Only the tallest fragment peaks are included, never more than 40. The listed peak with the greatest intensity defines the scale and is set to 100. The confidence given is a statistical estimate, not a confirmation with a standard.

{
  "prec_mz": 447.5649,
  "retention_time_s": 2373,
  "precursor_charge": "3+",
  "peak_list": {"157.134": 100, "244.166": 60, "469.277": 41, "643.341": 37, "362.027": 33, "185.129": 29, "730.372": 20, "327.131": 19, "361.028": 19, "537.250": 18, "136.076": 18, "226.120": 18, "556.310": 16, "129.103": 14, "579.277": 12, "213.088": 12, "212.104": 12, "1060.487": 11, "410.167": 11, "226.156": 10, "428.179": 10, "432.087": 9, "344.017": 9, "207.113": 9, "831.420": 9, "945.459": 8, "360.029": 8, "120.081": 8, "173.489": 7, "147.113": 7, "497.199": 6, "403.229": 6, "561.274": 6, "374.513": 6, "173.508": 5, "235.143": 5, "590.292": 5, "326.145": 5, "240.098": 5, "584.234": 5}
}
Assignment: ALPNNTSSSPQPK - almost certain, 99%
Modified residues: none; Molecular formula: C56H93N17O21; Precursor mass error: -0.2 ppm; Intensity explained: 60%; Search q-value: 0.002; Precursor neutral mass: 1339.673 Da
Marked peaks: 157.13 = a2; 244.17 = y2; 469.28 = y4; 643.34 = y6; 185.13 = b2; 730.37 = y7; 226.12 = internal PQ; 556.31 = y5; 129.10 = y1-H2O; 212.10 = internal PN; 226.16 = y2-H2O; 831.42 = y8; 945.46 = y9; 147.11 = y1; 235.14 = y4(2+); 326.15 = internal PNN

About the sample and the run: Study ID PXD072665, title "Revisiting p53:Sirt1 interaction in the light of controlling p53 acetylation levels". Biological source: Homo sapiens. Recombinant proteins cross-linked with DSBU (50-fold excess, 4 °C, 60 min) or incubated with NAD+; digested with trypsin/AspN or ArgC; nano-LC C18 120 min gradient; timsTOF Pro DDA-PASEF. Recorded for this sample: material: recombinant acetylated p53 with Sirt1; genotype: p53 wild type (tetrameric), acetylated by p300; treatment: Sirt1 deacetylation with NAD+; time: 0 min after Sirt1 addition; extract: ArgC digest. Digestion of the proteins employed trypsin. The peptide ions were fragmented by HCD.